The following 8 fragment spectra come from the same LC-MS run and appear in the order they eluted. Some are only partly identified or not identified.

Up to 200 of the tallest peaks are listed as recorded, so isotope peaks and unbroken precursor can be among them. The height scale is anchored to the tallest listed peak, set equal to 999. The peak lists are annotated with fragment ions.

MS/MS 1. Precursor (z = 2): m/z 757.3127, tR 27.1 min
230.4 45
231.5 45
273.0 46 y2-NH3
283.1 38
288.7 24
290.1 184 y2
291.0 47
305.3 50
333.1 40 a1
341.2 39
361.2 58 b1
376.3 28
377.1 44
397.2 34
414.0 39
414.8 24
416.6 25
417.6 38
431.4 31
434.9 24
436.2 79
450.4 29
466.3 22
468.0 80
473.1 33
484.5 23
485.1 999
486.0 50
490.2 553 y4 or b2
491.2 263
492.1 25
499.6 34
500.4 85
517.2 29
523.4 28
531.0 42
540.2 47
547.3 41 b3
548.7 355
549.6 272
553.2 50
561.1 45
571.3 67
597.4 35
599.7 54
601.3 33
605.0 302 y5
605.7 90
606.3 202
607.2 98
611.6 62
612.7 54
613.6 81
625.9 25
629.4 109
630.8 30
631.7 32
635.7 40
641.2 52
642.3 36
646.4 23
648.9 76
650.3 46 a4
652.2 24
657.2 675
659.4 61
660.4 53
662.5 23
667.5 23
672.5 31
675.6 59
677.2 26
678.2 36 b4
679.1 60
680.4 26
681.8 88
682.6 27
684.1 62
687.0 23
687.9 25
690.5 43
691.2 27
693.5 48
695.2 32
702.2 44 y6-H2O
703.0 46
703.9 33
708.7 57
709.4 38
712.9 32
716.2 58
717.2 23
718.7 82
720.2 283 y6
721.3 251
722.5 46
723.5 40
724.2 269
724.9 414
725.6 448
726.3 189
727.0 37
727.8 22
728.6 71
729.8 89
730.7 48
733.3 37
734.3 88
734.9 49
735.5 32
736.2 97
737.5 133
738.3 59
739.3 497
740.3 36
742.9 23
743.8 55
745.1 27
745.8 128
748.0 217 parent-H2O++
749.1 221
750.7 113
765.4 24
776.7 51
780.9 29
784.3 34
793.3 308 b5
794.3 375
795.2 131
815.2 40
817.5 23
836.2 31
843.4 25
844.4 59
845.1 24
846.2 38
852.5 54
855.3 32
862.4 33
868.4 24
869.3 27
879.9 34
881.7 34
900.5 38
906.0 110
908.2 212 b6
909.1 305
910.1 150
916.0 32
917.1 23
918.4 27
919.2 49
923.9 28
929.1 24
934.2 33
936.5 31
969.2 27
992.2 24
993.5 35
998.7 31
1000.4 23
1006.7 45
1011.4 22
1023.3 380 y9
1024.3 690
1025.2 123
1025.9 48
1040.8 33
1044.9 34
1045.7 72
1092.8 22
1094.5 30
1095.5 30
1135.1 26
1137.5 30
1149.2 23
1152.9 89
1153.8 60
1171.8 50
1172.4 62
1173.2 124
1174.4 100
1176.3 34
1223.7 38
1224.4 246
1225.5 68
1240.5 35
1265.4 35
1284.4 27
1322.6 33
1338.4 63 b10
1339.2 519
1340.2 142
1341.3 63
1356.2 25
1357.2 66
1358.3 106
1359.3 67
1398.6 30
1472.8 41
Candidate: (+229.16)-MEGMDDDAEDR with an M+1 precursor
Chance of being right: 0.70

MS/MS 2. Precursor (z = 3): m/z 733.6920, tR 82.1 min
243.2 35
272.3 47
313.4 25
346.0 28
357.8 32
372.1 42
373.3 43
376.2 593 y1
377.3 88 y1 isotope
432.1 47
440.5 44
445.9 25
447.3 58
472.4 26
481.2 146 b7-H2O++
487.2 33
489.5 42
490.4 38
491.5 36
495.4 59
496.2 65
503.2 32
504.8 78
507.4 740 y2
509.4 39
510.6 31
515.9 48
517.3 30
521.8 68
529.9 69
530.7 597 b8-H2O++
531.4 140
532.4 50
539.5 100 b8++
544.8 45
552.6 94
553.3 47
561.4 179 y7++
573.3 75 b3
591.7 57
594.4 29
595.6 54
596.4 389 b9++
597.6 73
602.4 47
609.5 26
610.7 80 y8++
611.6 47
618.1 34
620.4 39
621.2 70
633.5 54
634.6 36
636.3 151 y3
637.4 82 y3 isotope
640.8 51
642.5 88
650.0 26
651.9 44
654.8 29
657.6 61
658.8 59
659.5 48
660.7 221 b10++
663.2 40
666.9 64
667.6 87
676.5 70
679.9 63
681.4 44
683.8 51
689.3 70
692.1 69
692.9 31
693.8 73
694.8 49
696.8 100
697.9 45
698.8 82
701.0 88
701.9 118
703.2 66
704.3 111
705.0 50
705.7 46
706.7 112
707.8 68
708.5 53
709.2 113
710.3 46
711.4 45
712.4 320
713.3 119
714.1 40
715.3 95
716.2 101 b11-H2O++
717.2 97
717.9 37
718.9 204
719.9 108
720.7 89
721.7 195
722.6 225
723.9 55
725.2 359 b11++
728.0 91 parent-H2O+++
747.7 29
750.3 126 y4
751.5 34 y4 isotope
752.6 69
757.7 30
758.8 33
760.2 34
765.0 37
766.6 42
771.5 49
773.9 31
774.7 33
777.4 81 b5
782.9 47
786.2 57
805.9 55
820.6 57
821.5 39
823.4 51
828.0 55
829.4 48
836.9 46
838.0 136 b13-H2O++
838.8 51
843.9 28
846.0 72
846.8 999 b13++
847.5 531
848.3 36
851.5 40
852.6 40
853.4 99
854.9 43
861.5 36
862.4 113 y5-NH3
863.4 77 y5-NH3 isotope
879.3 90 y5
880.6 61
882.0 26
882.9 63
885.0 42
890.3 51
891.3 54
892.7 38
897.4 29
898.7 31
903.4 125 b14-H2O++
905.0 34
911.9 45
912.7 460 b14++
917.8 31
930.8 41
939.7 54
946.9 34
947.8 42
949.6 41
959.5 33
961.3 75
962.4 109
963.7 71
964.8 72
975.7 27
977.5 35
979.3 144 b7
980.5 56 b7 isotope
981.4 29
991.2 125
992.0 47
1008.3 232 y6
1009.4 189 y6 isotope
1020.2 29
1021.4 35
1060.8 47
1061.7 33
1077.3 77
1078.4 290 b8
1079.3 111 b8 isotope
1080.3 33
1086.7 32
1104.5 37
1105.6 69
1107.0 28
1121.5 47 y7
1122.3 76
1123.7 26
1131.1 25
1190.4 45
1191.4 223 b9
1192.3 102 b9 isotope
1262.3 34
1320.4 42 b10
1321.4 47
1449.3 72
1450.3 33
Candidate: (+229.16)-DVEM(+15.99)GN(+0.98)SVIEENEMK(+229.16)
Chance of being right: 0.90

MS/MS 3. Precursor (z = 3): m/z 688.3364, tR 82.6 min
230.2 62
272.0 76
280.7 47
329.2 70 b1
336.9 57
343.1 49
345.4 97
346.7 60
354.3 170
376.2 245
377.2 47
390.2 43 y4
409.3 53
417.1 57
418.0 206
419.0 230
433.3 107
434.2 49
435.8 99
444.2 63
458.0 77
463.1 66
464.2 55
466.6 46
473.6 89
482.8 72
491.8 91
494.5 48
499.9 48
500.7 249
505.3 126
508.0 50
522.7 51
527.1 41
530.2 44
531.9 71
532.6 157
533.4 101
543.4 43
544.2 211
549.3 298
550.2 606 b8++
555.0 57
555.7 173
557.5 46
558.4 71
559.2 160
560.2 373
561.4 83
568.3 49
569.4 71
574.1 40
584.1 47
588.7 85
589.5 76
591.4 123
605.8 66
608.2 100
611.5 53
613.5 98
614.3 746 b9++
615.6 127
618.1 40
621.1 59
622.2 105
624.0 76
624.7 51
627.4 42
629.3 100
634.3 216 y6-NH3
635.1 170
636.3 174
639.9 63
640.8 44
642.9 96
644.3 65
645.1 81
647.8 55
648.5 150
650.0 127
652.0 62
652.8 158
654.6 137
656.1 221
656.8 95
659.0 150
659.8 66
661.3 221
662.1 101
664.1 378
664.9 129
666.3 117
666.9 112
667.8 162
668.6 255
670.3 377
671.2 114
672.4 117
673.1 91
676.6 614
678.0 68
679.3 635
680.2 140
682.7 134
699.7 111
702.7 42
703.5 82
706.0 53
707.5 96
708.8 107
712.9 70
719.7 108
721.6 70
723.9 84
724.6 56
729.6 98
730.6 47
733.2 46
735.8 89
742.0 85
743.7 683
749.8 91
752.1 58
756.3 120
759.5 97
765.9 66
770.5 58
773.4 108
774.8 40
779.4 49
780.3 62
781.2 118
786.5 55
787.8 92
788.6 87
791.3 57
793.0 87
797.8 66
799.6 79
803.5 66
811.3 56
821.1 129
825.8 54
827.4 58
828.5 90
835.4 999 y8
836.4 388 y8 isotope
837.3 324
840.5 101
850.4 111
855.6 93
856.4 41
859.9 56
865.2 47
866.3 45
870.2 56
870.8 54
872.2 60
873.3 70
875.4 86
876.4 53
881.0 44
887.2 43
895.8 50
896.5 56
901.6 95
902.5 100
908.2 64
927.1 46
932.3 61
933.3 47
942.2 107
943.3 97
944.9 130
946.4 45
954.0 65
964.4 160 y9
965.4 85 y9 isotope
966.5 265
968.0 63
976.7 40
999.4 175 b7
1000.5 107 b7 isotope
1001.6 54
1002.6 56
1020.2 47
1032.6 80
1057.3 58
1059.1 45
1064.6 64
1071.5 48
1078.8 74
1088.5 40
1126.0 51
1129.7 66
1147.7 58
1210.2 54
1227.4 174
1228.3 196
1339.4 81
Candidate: (+229.16)-VEPEDAEVEPSNFAGSR with an M+1 precursor
Chance of being right: 0.50

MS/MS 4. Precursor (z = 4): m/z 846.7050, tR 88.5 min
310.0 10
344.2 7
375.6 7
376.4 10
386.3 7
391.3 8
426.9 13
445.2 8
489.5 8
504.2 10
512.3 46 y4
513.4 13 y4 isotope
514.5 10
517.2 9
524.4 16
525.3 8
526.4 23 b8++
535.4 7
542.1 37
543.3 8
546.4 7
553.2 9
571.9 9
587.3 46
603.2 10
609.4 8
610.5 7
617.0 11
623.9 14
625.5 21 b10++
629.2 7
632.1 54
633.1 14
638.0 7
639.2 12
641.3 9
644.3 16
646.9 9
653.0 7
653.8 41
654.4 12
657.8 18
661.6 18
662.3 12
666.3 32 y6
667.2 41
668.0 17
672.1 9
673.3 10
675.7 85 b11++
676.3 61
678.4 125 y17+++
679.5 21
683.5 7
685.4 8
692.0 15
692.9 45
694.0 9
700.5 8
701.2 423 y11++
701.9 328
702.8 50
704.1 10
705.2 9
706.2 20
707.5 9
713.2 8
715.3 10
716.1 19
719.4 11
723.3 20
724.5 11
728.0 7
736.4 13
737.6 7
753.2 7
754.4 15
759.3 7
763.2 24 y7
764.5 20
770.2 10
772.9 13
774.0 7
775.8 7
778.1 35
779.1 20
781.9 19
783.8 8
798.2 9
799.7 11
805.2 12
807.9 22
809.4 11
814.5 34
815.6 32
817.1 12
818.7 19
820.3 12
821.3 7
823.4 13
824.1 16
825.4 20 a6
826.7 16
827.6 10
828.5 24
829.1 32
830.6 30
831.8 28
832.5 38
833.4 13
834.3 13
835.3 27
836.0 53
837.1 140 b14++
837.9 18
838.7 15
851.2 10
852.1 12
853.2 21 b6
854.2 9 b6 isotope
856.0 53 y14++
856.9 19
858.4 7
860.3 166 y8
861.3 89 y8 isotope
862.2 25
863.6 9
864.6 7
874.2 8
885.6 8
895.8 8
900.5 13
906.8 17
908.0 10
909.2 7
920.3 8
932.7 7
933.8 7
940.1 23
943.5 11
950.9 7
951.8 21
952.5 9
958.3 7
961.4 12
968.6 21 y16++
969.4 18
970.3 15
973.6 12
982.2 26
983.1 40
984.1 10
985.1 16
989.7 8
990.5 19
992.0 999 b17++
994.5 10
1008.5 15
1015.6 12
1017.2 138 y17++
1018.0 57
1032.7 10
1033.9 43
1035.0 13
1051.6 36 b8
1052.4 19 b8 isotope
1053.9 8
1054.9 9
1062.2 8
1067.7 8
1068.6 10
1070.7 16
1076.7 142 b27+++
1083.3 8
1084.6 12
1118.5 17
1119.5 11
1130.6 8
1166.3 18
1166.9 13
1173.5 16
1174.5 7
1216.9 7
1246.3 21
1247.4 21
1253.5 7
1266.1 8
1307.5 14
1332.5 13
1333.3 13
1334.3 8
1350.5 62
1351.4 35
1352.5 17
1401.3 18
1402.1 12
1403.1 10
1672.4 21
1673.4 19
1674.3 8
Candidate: (+229.16)-RPTTPAPTPTTPPQPPDPSK(+229.16)PPPGPMQH with an M+1 precursor
Chance of being right: 0.98

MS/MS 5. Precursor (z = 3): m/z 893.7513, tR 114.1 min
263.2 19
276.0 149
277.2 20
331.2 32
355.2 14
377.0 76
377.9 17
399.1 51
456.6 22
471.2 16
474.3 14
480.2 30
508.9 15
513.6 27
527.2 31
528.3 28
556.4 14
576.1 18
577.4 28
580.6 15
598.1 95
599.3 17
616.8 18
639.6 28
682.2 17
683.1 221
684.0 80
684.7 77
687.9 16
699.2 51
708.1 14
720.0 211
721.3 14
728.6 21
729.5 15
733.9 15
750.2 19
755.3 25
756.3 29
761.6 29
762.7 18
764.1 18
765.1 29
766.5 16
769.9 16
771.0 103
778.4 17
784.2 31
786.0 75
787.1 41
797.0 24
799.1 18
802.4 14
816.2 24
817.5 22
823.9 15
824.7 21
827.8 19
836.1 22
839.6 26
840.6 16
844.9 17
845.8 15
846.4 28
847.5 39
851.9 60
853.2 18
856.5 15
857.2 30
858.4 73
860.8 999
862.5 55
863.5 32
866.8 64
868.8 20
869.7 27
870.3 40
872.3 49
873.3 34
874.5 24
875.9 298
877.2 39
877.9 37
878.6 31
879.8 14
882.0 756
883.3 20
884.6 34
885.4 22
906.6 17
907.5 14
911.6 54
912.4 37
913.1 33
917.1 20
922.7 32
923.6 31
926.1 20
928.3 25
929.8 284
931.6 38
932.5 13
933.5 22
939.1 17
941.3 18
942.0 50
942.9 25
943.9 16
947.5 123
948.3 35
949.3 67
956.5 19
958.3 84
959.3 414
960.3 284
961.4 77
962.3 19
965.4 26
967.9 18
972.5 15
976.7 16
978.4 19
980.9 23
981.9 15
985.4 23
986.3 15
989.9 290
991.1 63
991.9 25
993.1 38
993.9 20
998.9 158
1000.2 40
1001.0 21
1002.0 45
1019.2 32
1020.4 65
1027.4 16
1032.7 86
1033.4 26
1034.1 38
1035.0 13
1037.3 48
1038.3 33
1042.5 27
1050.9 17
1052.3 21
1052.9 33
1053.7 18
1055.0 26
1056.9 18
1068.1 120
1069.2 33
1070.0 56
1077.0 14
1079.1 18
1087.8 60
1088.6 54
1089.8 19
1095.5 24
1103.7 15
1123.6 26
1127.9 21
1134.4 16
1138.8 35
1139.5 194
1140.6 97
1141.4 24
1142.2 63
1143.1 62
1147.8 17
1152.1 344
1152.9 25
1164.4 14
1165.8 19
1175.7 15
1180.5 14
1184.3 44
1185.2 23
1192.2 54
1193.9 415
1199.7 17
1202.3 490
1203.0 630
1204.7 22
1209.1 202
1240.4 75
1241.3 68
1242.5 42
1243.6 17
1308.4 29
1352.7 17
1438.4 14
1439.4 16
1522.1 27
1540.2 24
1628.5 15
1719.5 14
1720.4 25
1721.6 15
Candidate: none found

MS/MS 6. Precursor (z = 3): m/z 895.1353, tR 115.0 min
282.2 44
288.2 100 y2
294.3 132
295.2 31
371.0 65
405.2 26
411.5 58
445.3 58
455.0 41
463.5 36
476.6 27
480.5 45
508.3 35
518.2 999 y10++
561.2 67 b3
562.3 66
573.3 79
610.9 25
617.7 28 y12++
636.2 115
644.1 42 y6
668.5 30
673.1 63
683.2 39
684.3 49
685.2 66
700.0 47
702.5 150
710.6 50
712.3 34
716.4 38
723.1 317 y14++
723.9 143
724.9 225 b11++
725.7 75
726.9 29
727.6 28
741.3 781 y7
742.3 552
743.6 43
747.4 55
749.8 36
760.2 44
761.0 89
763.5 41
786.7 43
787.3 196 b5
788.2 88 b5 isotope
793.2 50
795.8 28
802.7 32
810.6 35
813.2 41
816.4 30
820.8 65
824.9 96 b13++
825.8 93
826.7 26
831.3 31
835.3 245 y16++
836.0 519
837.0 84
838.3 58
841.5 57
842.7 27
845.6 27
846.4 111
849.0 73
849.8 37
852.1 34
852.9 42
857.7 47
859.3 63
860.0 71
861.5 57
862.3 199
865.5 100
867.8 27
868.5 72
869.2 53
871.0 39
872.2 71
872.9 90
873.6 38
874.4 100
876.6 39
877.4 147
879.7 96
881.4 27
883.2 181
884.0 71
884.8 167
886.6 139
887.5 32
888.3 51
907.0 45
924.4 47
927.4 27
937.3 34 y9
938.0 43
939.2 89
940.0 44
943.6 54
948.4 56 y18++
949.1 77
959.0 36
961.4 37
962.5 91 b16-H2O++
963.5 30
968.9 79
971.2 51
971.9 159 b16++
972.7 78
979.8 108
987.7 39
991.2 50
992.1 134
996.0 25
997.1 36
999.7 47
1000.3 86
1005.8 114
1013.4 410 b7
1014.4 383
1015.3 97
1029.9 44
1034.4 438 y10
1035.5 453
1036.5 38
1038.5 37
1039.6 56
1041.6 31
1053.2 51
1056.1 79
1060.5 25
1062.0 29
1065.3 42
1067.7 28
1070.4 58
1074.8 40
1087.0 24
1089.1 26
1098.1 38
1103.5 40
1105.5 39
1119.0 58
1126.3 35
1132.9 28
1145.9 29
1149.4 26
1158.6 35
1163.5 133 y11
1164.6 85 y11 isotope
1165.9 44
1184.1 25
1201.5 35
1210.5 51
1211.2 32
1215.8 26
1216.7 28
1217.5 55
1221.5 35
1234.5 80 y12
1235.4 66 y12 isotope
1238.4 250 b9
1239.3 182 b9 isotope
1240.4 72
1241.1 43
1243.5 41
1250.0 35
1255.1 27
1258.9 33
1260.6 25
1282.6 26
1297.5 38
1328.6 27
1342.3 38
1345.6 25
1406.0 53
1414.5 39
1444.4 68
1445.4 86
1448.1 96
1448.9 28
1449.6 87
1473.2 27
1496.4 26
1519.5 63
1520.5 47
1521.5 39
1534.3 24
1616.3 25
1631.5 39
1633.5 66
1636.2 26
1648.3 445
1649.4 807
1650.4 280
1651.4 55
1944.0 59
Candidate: (+229.16)-TTEPEPEPQPIAEPPVPPSGDLR with an M+1 precursor
Chance of being right: 0.90

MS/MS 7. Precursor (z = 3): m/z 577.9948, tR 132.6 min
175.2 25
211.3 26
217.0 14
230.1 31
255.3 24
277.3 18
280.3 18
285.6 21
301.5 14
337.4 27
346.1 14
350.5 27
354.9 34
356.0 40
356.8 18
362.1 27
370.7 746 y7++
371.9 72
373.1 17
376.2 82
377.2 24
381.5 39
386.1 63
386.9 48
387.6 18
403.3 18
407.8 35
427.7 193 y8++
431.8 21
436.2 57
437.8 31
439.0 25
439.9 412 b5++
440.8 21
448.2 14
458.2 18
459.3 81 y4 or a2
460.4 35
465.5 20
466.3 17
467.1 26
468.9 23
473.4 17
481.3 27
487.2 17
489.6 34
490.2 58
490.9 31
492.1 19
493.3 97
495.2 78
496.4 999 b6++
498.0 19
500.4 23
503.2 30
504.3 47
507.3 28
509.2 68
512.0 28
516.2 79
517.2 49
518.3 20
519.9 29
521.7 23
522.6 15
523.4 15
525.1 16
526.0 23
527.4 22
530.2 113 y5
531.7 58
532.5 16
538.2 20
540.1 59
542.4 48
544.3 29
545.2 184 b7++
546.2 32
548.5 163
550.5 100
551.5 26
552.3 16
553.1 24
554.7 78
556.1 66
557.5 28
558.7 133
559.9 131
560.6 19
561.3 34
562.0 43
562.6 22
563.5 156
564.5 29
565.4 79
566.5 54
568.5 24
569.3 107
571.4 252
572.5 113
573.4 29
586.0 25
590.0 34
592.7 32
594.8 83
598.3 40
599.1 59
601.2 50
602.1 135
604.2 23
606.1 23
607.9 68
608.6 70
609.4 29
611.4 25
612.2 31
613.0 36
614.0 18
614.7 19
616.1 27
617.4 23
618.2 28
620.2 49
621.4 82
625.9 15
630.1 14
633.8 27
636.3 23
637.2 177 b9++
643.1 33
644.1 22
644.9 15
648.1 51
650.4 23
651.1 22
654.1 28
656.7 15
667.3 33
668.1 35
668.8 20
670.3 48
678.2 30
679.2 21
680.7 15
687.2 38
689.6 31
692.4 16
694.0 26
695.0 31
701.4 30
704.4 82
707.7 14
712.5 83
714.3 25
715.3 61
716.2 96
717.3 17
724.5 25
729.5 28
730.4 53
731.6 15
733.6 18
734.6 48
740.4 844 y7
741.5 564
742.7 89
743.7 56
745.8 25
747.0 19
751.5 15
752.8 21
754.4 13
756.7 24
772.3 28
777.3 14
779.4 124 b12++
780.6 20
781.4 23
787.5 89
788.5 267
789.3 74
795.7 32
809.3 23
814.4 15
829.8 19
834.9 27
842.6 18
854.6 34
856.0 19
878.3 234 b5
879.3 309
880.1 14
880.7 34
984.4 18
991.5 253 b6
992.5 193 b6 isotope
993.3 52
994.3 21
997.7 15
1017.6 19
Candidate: (+229.16)-EQDIYLPIANVAR with an M+1 precursor
Chance of being right: 0.99

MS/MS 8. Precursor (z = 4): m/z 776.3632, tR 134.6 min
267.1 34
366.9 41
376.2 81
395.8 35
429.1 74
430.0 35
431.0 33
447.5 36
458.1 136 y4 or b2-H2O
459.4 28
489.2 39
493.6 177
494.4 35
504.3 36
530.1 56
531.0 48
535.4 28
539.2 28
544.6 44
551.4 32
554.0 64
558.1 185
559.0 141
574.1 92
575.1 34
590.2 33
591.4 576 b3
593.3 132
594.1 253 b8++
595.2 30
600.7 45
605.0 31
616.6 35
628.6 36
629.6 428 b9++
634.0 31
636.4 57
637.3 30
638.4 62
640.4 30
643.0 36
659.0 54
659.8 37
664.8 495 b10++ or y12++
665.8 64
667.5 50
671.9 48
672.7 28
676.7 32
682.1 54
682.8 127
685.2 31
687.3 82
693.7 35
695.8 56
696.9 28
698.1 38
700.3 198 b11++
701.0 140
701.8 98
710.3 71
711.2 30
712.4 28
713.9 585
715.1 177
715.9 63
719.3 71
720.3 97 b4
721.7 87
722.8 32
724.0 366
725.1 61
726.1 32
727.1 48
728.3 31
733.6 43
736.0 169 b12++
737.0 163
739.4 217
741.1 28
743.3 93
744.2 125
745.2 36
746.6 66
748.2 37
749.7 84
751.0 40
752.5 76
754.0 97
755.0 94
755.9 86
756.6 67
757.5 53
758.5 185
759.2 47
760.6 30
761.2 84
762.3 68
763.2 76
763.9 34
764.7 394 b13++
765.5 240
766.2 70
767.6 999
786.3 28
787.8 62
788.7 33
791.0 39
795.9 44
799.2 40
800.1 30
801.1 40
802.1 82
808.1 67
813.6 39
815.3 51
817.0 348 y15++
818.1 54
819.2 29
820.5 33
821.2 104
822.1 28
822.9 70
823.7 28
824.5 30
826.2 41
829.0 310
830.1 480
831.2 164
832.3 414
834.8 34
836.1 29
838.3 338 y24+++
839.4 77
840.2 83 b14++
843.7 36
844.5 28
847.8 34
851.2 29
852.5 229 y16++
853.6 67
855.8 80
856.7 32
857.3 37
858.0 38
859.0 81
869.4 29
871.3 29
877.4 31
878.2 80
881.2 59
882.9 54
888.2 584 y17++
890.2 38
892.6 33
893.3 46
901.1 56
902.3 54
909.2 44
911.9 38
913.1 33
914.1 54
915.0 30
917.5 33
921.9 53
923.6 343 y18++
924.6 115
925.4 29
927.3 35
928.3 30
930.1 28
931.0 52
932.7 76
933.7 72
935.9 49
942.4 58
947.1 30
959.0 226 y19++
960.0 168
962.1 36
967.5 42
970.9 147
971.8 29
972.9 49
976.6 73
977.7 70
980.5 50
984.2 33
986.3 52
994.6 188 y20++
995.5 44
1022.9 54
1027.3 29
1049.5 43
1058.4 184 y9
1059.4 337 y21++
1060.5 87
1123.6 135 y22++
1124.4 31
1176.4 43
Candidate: (+229.16)-FVDEHEEAAAAAGEPGPDPC(+57.02)EVDGLLR, carrying a sodium ion in place of a proton (+21.982 Da) at an undetermined site
Chance of being right: 0.90

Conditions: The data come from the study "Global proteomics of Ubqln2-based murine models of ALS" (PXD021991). The study covers Homo sapiens and Mus musculus. Recorded for this sample: material: hippocampus; tmt channels: Ubqln2 knockout and wild type littermates mixed; method: TMT10-plex SPS-MS3, Orbitrap Fusion; fraction: 4. Peptides were generated by digestion with trypsin. MS/MS fragmentation: CID. Fragments were measured at unit resolution, so match them within 0.5 m/z.